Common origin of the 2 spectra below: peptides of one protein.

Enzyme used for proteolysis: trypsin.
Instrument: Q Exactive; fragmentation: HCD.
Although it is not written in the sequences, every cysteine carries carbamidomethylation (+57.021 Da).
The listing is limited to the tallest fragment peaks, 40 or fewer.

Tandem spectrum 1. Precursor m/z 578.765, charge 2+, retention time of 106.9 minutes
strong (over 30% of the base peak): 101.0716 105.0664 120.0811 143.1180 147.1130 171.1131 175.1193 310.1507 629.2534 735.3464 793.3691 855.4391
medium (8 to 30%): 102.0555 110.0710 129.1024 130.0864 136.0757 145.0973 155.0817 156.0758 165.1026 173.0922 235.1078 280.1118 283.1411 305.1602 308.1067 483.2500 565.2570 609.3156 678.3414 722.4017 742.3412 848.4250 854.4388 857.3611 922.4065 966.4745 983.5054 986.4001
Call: GLEDLCM(ox)FR
Confidence in the match: 0.90
Competing matches: n/a
Marked peaks: 102.06 imm. E | 120.08 imm. F | 143.12 a2 | 171.11 b2 | 175.12 y1 | 305.16 y2-NH3 | 565.26 y4-CH4SO | 629.25 y4 | 678.34 y5-CH4SO | 742.34 y5 | 793.37 y6-CH4SO | 857.36 y6 | 922.41 y7-CH4SO | 986.40 y7

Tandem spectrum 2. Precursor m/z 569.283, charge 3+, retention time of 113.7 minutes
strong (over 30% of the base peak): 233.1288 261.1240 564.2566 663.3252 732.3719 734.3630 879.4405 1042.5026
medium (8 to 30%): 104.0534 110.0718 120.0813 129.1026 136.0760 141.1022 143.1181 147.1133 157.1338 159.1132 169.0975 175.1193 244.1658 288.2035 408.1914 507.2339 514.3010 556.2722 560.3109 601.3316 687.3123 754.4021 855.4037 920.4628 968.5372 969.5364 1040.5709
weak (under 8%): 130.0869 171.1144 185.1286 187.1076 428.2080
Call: IAEQNMVSVAVGCATR
Confidence in the match: 0.99
Competing matches: n/a
Marked peaks: 104.05 imm. M | 157.13 a2 | 175.12 y1 | 185.13 b2 | 507.23 y4 | 556.27 b5 | 564.26 y5 | 663.33 y6 | 687.31 b6 | 734.36 y7 | 855.40 b8-H2O | 920.46 y9

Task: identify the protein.
Transketolase (TKT, F1P1A5, Gallus gallus).

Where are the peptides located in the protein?
IAEQNMVSVAVGCATR (364-379), GLEDLCMFR (430-438).

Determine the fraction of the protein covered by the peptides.
4% of the sequence (25 out of 627 residues).